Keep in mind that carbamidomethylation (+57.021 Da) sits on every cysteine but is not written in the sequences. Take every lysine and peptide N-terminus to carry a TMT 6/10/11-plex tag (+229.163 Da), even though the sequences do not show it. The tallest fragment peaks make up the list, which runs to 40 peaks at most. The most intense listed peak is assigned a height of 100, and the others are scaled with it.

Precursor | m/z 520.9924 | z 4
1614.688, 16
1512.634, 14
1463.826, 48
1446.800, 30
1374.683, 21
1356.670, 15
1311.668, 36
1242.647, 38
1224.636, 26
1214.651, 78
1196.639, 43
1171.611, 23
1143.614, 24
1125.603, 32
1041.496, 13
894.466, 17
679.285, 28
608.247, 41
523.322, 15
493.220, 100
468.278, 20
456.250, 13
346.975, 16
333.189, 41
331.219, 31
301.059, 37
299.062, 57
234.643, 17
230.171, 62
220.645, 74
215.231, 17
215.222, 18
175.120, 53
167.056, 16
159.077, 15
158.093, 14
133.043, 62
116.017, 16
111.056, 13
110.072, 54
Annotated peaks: 110.072 is imm H, 133.043 is imm C(cam), 158.093 is y(1)-NH3, 159.077 is internal TG, 175.120 is y(1), 230.171 is intact tag, 234.643 is b(2)++, 331.219 is b(1), 333.189 is y(3), 456.250 is b(6)++, 468.278 is b(2), 493.220 is y(4), 608.247 is y(5), 679.285 is y(6), 894.466 is b(6)-NH3, 1143.614 is a(8), 1171.611 is b(8), 1214.651 is a(9), 1224.636 is b(9)-H2O, 1242.647 is b(9), 1512.634 is y(13)
Proposed sequence: THTGERPYACADCGTR (prob. 99%)
Modified residues: only the fixed ones
Monoisotopic mass: 2079.9417 Da
Cleavages seen: 11 of 15
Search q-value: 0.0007
Protein: Zinc finger protein 771 (ZNF771, Q7L3S4)
Organism: Homo sapiens
Observed mass: 2079.940 Da
Order not fixed by the main ion series: G4-R6, P7-Y8, G14-T15

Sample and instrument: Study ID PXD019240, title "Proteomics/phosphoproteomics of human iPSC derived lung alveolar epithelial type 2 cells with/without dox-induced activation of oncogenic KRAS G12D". The sample originates from Homo sapiens. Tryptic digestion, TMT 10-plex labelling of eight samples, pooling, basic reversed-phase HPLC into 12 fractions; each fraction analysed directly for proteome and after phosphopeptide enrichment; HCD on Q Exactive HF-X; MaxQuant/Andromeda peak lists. Experimental condition: strain: iPSC line with NKX2-1 GFP and SFTPC tdTomato reporters; material: iPSC-derived alveolar epithelial type 2 cells; genotype: doxycycline-inducible KRAS G12D in AAVS1; extract: whole proteome; tmt mix: doxycycline vs vehicle. Digestion was done with trypsin. Instrument for these spectra: Q Exactive HF-X. Processing: isotope clusters collapsed and converted to charge 1; other peaks left as measured.